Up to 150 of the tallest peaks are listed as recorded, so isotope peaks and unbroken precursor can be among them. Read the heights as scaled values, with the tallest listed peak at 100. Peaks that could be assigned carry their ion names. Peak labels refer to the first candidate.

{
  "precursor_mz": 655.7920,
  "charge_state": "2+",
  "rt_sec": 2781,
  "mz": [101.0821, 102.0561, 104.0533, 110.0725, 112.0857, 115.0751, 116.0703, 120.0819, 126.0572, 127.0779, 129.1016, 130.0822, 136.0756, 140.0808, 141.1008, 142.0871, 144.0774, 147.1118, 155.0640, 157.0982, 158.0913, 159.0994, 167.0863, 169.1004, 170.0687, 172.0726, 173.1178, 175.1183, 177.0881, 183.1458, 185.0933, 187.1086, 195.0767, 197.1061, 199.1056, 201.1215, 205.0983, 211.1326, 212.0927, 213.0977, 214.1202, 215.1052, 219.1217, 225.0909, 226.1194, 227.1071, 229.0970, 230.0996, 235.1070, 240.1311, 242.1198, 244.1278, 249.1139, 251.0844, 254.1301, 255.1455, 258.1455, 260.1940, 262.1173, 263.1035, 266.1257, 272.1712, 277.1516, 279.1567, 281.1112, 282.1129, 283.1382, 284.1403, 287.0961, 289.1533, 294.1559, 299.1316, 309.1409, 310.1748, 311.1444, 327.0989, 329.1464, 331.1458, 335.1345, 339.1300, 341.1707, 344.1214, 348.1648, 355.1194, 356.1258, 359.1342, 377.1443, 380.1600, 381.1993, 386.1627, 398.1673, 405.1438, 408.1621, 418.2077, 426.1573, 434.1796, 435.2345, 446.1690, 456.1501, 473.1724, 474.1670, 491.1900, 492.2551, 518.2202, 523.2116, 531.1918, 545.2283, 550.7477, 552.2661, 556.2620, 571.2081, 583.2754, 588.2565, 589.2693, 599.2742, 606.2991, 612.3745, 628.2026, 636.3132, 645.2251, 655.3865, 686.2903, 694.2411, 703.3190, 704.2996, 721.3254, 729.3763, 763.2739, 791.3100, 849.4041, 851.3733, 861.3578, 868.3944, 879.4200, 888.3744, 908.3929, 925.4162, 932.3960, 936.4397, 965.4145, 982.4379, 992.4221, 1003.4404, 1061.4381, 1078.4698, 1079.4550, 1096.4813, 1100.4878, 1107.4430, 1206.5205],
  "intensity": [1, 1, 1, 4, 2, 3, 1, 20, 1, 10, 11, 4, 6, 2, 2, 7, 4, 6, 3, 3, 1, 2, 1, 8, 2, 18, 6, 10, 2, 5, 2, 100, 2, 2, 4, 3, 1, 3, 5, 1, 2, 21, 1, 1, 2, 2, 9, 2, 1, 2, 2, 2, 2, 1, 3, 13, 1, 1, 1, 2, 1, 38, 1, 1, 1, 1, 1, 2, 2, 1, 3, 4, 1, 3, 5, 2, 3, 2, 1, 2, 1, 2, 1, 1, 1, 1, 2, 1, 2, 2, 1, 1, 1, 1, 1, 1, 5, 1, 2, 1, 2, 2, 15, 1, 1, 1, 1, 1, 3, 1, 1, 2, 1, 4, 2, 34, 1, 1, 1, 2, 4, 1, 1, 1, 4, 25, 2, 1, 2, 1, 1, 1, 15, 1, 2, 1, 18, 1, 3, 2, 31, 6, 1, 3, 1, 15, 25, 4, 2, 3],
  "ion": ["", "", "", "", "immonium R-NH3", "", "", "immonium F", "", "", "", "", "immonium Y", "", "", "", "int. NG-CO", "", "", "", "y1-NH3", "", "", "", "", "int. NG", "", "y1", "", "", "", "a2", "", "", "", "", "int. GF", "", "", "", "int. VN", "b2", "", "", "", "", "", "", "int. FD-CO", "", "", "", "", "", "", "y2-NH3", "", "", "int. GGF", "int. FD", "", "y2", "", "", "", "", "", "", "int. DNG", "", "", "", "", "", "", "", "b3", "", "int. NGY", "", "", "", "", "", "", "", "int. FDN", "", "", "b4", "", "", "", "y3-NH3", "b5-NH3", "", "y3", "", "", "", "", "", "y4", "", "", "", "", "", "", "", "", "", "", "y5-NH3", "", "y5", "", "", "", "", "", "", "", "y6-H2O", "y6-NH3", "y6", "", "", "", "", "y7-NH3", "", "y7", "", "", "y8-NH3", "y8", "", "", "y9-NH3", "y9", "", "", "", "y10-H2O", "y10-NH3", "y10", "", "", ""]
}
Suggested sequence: DVNGGFDNGYPR [confident, 99%]
Calculated mass: 1309.5687 Da
Backbone bonds with an ion: 10 of 11
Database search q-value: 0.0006
Neutral mass: 1309.569 Da
Stretches of unproven order: D1-V2

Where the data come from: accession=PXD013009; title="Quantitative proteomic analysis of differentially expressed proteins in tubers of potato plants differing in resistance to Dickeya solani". The analysed material came from Solanum tuberosum. The protease used was trypsin. These spectra were measured on Q Exactive.